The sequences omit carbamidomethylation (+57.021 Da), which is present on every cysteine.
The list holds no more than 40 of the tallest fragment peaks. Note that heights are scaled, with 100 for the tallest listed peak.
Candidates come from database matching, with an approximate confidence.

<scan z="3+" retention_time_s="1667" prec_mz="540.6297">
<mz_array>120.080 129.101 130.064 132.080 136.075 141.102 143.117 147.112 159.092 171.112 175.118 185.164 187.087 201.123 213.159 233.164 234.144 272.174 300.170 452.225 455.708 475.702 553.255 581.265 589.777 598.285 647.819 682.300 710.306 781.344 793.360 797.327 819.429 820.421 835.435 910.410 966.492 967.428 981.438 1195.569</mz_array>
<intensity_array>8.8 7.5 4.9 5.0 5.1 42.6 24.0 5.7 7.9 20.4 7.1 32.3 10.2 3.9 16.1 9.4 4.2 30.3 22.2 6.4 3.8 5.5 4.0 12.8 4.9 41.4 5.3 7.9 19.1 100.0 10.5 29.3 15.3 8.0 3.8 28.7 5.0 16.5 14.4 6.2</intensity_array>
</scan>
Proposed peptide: LVLVPNSEHNPATTK, probability 0.90
PTMs: none; Calculated monoisotopic mass: 1618.8679 Da; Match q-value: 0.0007; Protein's organism: Caenorhabditis elegans
What each peak is: y1+ 147.112; y11+ 1195.569; y11++ 598.285; y12++ 647.819; b2+ 213.159; y1-H2O+ 129.101; y11-NH3++ 589.777; a2+ 185.164

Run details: Origin (species): Caenorhabditis elegans. Experimental condition: material: embryos; treatment: heat stress (26 °C); extract: GFP-Trap immunoprecipitation. Proteins were cut into peptides with trypsin. For these measurements the instrument was Orbitrap Exploris 480 and fragmentation was done by HCD.